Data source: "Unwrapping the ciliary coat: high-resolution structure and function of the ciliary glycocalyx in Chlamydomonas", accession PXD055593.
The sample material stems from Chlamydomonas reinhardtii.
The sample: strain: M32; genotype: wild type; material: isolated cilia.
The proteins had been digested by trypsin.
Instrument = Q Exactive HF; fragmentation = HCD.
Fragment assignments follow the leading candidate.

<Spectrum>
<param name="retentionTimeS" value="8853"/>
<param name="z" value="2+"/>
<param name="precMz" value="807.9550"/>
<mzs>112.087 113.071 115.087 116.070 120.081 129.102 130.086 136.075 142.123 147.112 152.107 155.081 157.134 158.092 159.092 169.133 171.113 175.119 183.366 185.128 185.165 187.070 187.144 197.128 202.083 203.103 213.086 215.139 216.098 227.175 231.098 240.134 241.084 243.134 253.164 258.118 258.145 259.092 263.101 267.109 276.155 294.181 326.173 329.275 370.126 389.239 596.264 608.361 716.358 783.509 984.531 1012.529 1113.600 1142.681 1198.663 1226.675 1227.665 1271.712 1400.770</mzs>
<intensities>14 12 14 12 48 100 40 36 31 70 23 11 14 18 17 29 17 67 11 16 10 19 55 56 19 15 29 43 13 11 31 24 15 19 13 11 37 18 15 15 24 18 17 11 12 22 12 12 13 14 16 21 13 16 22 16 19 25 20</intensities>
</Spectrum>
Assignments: 147.112 is y(1), 276.155 is y(2), 389.239 is y(3), 1142.681 is y(9), 1271.712 is y(10), 1400.770 is y(11), 215.139 is b(2), 984.531 is b(8), 1226.675 is b(10), 129.102 is y(1)-H2O, 130.086 is y(1)-NH3, 258.145 is y(2)-H2O, 197.128 is b(2)-H2O, 326.173 is b(3)-H2O, 187.144 is a(2), 1198.663 is a(10), 112.087 is R-NH3 immonium
Match: LTEEELLRLELEK, almost certain
Modified residues: none
Molecular formula: C71H123N17O25
Theoretical neutral mass: 1613.8876 Da
Precursor error: +4.9 ppm
Matched intensity: 43%
Backbone bonds with an ion: 7 of 12
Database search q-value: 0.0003
Observed mass: 1613.895 Da
Cleavage: one end was not made by the enzyme
Residues the ladder does not order: L1-T2, E5-R8, L9-E10